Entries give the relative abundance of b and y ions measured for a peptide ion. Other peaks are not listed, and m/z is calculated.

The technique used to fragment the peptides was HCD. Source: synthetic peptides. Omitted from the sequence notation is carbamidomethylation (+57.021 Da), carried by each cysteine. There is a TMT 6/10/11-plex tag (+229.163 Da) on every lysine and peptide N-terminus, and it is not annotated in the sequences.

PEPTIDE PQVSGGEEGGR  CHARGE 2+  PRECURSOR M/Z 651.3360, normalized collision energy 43
175.119 79 y1
289.162 100 y3
418.204 54 y4
455.282 75 b2
554.350 37 b3
641.382 28 b4
661.290 20 y7
698.403 13 b5
748.322 50 y8
755.425 37 b6
847.390 26 y9
884.468 50 b7
975.449 21 y10
1013.510 27 b8
1070.532 11 b9

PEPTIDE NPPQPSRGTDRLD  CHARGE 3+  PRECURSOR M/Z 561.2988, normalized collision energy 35
134.045 6 y1
247.129 4 y2
344.213 100 b1
403.230 30 y3
416.717 2 y7^2
441.266 22 b2
503.785 7 b7^2
508.760 6 y9^2
518.257 2 y4
582.820 2 b9^2
619.305 2 y5
621.315 8 y11^2
640.333 39 b10^2
666.377 21 b4
669.842 63 y12^2
676.326 15 y6

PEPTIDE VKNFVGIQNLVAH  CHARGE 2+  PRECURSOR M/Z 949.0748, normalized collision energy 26
156.077 29 y1
227.114 35 y2
326.182 13 y3
329.239 3 b1
439.266 4 y4
552.352 1 b6^2
553.309 4 y5
608.895 3 b7^2
672.924 7 b8^2
681.368 3 y6
686.497 2 b2
729.945 29 b9^2
784.959 2 y12^2
786.487 71 b10^2
800.539 2 b3
836.022 95 b11^2
851.473 4 y8
871.540 100 b12^2
947.608 3 b4
1046.676 6 b5
1103.698 2 b6
1216.782 5 b7
1344.840 3 b8
1458.883 2 b9
1571.967 5 b10
1671.036 7 b11
1742.073 5 b12

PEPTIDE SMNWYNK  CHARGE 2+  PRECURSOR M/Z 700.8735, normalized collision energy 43
317.202 72 b1
376.276 49 y1
448.243 36 b2
490.319 41 y2
562.286 100 b3
653.382 42 y3
748.365 35 b4
839.461 14 y4
911.428 15 b5
953.504 5 y5
1025.471 6 b6
1084.545 4 y6